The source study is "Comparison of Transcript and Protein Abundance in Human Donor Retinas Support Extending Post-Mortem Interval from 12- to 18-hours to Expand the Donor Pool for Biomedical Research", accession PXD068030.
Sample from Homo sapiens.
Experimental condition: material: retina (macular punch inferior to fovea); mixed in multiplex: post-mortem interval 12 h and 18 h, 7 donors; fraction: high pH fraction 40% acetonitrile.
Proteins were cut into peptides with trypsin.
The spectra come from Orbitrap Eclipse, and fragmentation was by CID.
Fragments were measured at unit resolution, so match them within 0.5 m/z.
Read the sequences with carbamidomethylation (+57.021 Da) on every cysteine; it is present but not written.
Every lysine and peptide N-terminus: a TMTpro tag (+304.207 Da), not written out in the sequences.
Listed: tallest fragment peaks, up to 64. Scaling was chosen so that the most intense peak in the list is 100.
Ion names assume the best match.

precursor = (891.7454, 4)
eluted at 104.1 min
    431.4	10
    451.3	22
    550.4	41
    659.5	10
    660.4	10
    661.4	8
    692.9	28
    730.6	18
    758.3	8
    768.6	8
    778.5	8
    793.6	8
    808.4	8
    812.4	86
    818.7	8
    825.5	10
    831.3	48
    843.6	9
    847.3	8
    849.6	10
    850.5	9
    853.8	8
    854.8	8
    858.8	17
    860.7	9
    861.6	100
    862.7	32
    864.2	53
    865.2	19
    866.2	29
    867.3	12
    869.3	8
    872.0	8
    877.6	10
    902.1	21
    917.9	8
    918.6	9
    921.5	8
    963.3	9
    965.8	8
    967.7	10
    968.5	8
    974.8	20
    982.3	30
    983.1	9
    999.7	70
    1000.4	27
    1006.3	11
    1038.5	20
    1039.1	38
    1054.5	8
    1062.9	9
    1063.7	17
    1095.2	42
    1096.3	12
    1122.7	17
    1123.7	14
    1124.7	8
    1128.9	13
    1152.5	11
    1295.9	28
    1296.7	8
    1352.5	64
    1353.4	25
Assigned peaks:
- y1, 451.3
- y2, 550.4
- y5, 861.6
- y5++, 431.4
- y6, 974.8
- y26+++, 1063.7
- b4, 660.4
- b12++, 818.7
- b14++, 917.9
- b15++, 982.3
- b16++, 1038.5
- b17++, 1095.2
- b18++, 1152.5
- b21++, 1295.9
- b22++, 1352.5
- y5-H2O, 843.6
- y21-H2O+++, 872.0
- y5 iso1, 862.7
Peptide: ALGNICYDSHSLQAQLINMGVIPTLVK, very strong, 99%
Error: +0.7 ppm | Matched intensity: 38% | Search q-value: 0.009 | Precursor neutral mass: 3562.952 Da